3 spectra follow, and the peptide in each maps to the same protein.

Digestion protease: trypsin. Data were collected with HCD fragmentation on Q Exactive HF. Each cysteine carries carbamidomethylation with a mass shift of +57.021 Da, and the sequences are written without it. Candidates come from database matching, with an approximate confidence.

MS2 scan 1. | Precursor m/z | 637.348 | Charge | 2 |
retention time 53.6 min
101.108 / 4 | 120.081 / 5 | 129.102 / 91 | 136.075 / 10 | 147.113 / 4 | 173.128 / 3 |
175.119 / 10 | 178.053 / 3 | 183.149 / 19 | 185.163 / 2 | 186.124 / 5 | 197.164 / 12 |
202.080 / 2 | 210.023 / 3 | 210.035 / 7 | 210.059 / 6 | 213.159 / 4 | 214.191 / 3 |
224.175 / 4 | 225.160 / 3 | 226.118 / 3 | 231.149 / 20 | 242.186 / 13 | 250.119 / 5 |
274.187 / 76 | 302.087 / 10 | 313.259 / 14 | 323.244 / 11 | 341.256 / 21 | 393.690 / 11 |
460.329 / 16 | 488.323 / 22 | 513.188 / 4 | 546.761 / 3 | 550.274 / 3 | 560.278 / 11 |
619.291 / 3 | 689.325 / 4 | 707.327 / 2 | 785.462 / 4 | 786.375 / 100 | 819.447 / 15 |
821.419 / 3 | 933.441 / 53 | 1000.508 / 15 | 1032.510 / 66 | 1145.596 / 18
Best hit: KIVFPEGNDVR, firm, 99%
Ion assignments: 101.108 a1; 120.081 immonium F; 175.119 y1; 185.163 internal IV-CO; 213.159 internal IV; 214.191 a2; 224.175 b2-H2O; 225.160 b2-NH3; 242.186 b2; 274.187 y2; 313.259 a3; 323.244 b3-H2O; 341.256 b3; 393.690 y7^2+; 460.329 a4; 488.323 b4; 560.278 y5; 689.325 y6; 786.375 y7; 933.441 y8; 1000.508 b9; 1032.510 y9; 1145.596 y10

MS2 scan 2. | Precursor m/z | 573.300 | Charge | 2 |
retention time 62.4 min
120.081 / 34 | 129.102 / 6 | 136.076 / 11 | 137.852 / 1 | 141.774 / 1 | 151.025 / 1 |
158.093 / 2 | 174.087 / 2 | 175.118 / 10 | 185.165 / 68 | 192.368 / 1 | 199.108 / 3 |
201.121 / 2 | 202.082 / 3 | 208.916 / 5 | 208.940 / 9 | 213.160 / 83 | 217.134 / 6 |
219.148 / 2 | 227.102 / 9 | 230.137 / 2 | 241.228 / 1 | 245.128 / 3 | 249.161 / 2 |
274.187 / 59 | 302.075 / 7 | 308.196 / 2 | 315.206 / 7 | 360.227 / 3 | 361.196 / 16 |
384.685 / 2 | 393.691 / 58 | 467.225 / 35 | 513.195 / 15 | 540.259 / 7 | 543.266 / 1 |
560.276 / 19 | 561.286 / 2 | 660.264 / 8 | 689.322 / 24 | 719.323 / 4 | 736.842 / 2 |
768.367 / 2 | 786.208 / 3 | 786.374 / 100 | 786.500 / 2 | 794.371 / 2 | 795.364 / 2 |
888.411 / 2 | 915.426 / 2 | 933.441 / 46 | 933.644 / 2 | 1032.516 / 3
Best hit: IVFPEGNDVR, firm, 99%
Ion assignments: 120.081 immonium F; 158.093 y1-NH3; 175.118 y1; 185.165 a2; 199.108 internal PE-CO; 213.160 b2; 217.134 internal FP-CO; 227.102 internal PE; 245.128 internal FP; 274.187 y2; 360.227 b3; 384.685 y7-H2O^2+; 393.691 y7^2+; 467.225 y8^2+; 513.195 internal PEGND; 560.276 y5; 689.322 y6; 768.367 y7-H2O; 786.374 y7; 915.426 y8-H2O; 933.441 y8; 1032.516 y9

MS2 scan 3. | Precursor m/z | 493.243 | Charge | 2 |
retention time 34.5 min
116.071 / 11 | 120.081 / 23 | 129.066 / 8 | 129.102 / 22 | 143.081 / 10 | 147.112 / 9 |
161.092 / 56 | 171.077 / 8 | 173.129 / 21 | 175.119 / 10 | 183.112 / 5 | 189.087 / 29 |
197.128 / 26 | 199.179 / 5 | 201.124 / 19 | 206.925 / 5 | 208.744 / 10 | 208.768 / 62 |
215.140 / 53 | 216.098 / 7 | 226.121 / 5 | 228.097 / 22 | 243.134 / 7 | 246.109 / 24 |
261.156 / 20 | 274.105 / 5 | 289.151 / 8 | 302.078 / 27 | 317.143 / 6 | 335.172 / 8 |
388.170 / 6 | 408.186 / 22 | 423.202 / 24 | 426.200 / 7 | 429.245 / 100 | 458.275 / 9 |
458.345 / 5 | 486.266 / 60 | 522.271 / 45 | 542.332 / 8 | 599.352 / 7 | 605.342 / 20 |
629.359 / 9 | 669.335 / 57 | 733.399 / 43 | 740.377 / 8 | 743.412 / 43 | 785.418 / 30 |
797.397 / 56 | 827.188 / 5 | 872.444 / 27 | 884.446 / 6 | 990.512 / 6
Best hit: TSGAFVM(+15.99)TR, firm, 99%
Ion assignments: 120.081 immonium F; 161.092 a2; 171.077 b2-H2O; 175.119 y1; 189.087 b2; 216.098 internal SGA; 228.097 b3-H2O; 246.109 b3; 289.151 a4; 317.143 b4; 335.172 y5^2+; 423.202 y3; 458.275 y4-CH4SO; 522.271 y4; 605.342 y5-CH4SO; 669.335 y5; 733.399 y7-CH4SO; 740.377 y6; 797.397 y7

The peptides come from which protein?
Phosphate acetyltransferase (BSQ49_03225, A0A3Q8CCL4, Liquorilactobacillus hordei).

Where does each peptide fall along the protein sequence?
KIVFPEGNDVR (17-27), IVFPEGNDVR (18-27), TSGAFVMTR (149-157).

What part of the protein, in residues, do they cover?
The peptides cover 20 of the 324 residues, i.e. 6%.